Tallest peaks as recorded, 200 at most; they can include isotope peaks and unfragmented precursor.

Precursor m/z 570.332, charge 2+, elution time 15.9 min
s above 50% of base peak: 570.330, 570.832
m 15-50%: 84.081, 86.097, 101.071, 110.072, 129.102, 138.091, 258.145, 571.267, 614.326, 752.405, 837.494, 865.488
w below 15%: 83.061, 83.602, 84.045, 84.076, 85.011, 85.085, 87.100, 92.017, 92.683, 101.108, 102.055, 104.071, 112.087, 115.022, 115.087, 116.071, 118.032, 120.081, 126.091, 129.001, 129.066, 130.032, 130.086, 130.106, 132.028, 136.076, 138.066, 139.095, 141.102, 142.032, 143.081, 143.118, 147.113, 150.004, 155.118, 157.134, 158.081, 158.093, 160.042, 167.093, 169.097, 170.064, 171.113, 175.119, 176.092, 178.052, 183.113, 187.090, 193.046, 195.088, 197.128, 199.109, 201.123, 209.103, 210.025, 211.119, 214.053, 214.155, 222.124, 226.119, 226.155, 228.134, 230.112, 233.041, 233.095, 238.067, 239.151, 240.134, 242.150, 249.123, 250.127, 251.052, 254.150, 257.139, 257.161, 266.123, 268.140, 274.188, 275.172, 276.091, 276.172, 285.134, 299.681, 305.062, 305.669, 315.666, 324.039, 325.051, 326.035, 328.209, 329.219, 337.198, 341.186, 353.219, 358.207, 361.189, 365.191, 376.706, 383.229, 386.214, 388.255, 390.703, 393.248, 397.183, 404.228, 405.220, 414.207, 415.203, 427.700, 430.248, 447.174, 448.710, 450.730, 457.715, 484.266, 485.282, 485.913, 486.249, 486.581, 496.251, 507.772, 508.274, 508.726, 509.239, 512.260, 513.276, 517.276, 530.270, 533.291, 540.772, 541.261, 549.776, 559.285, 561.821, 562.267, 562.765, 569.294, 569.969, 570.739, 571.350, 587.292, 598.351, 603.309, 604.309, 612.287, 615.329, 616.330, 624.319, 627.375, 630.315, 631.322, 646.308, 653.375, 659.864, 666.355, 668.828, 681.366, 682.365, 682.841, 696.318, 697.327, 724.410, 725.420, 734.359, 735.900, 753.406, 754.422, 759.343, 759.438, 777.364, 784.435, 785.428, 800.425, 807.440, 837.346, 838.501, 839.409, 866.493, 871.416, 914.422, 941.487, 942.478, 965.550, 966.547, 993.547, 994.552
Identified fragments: 147.113: y1 +K | 275.172: y2 +Q | 388.255: y3 +I | 414.207: b3 +ARE[+57.0215] | 513.276: b4 +V | 305.669: b5++ +P | 681.366: b6 +A | 341.186: b6++ | 752.405: b7 +A | 376.706: b7++ | 865.488: b8 +I | 993.547: b9 +Q | 129.102: y1-H2O | 130.086: y1-NH3 | 257.161: y2-H2O | 258.145: y2-NH3 | 211.119: b2-NH3 | 397.183: b3-NH3 | 496.251: b4-NH3 | 386.214: a3 | 485.282: a4 | 653.375: a6 | 724.410: a7 | 837.494: a8 | 965.550: a9 | 561.821: precursor-NH3++ | 570.330: precursor++ | 240.134: internal PAA | 353.219: internal PAAI | 84.045: imm(Q-NH3) | 84.081: imm(K-NH3) | 86.097: imm(L/I) | 101.071: imm(Q) | 101.108: imm(K) | 112.087: imm(R-NH3) | 85.085: imm(K-NH3) iso1 | 87.100: imm(L/I) iso1 | 130.106: y1-H2O iso1 | 276.172: y2 iso1 | 570.832: precursor++ iso1 | 682.365: b6 iso1 | 725.420: a7 iso1 | 753.406: b7 iso1 | 838.501: a8 iso1 | 866.493: b8 iso1 | 966.547: a9 iso1 | 994.552: b9 iso1
Best candidate: ARE[+57.0215]VPAAIQK
Confidence: 0.80
Not ruled out: none

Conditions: Sample details: method: data-dependent acquisition. Proteolytic enzyme: trypsin. Fragmentation used: HCD.